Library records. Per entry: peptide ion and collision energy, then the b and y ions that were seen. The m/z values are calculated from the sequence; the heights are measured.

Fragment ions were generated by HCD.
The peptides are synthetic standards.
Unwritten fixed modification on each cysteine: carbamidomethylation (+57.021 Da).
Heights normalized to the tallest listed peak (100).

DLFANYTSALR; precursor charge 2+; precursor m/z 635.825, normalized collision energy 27
175.1190 8 y1
229.1183 60 b2
288.2030 4 y2
359.2401 6 y3
376.1867 41 b3
412.7167 3 y7^2
446.2722 19 y4
447.2238 11 b4
448.2352 2 y8^2
521.7695 28 y9^2
547.3198 58 y5
561.2667 4 b5
710.3832 44 y6
724.3301 5 b6
824.4261 88 y7
895.4632 100 y8
1042.5316 48 y9

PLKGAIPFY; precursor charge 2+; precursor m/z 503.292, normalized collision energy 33
182.0812 80 y1
211.1441 19 b2
290.6945 3 b6^2
329.1496 52 y2
339.2209 30 b7^2
396.2605 6 b4
412.7551 7 b8^2
426.2024 69 y3
467.2976 46 b5
539.2864 4 y4
580.3817 100 b6
677.4344 12 b7
795.4399 9 y7
824.5029 28 b8
908.5240 4 y8

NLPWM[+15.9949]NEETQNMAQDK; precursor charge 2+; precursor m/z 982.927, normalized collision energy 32
147.1128 18 y1
228.1343 12 b2
262.1397 21 y2
325.1870 17 b3
390.1983 17 y3
461.2354 42 y4
592.2759 17 y5
706.3188 25 y6
820.8376 8 y13^2
834.3774 17 y7
869.3640 100 y14^2
935.4251 30 y8
1064.4677 32 y9
1193.5103 20 y10
1307.5532 41 y11
1454.5886 24 y12
1640.6680 9 y13